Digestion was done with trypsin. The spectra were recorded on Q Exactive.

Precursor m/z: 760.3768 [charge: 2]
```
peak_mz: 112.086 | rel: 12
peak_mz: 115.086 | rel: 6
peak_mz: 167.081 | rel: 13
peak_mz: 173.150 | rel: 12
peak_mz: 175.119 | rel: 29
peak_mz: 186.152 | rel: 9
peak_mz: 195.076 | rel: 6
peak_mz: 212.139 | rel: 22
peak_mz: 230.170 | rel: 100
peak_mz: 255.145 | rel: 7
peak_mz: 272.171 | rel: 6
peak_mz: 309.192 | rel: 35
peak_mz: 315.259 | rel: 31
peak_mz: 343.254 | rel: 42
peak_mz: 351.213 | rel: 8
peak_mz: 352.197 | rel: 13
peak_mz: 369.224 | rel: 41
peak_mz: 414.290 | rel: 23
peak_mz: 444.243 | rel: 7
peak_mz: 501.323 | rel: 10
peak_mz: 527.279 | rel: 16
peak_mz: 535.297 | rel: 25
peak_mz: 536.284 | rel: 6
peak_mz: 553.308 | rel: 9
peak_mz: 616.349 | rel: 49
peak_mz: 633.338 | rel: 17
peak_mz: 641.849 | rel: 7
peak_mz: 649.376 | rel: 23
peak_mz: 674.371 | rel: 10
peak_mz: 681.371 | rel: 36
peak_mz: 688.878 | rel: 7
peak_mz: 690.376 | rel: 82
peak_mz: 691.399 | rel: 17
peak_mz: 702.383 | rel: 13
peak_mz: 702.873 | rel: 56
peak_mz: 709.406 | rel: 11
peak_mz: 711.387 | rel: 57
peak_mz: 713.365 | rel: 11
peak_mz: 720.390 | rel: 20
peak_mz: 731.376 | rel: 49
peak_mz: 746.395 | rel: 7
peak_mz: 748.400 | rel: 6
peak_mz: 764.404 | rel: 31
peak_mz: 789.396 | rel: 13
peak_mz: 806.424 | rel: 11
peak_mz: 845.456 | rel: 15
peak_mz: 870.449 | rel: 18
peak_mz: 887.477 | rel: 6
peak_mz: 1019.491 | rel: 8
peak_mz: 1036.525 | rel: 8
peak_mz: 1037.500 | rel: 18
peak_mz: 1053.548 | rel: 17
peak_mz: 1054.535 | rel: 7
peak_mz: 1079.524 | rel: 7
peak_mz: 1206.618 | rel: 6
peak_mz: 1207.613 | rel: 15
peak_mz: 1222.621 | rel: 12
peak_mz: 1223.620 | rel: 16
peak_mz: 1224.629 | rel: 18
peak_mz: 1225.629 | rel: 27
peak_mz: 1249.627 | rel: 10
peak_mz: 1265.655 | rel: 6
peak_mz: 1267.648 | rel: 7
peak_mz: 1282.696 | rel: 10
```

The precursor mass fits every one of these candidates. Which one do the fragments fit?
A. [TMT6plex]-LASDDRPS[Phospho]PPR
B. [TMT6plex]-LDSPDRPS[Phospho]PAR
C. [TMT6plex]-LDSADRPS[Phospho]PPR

A
In terms of matched b and y ions, the counts are 10 for A, 2 for B and 8 for C.

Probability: 99%
Peaks accounted for:
112.09	imm(R-NH3)
175.12	y1
230.17	intact tag
255.15	y2-NH3
272.17	y2
315.26	a1
343.25	b1
351.21	y3-H2O
352.20	y3-NH3
369.22	y3
414.29	b2
444.24	b6 2+
501.32	b3
527.28	b8-H3PO4 2+
535.30	y5-H3PO4
616.35	b4
691.40	y6-H3PO4
711.39	prec-H3PO4 2+
713.37	b5-H2O
731.38	b5
806.42	y7-H3PO4
870.45	b6-NH3
887.48	b6
1053.55	b8-H3PO4
1079.52	y10-H3PO4